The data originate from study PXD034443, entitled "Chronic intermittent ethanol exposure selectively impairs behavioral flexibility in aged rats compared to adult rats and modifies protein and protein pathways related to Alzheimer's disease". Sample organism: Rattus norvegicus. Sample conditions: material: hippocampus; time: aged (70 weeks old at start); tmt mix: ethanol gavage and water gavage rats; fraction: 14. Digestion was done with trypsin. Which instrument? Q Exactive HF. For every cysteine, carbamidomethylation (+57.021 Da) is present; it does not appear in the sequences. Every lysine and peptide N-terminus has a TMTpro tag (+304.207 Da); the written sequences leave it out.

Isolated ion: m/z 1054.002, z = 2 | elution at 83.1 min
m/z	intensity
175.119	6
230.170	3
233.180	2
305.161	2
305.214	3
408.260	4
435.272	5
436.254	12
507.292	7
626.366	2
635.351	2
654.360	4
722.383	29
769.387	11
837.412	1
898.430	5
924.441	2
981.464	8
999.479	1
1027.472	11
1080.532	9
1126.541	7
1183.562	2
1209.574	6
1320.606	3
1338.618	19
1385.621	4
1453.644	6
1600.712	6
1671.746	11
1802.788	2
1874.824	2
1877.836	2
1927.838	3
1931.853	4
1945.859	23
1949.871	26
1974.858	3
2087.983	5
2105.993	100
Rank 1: MAFDEEVGSDSAELFR
Confidence in the match: confident
Mods: only the fixed ones | Chemical formula: C85[13C]7H140N20[15N]2O32S | Bond coverage: 13 of 15 | Precursor neutral mass: 2105.989 Da | Order not shown by the fragments: A12-E13, L14-F15
Fragment matches: 175.12: y1 | 305.16: y2-17 | 305.21: intact tag | 408.26: a1 | 435.27: y3 | 436.25: b1 | 507.29: b2 | 626.37: a3 | 635.35: y5 | 654.36: b3 | 722.38: y6 | 769.39: b4 | 837.41: y7 | 898.43: b5 | 924.44: y8 | 981.46: y9 | 999.48: a6 | 1027.47: b6 | 1080.53: y10 | 1126.54: b7 | 1183.56: b8 | 1209.57: y11 | 1320.61: y12-18 | 1338.62: y12 | 1385.62: b10 | 1453.64: y13 | 1600.71: y14 | 1671.75: y15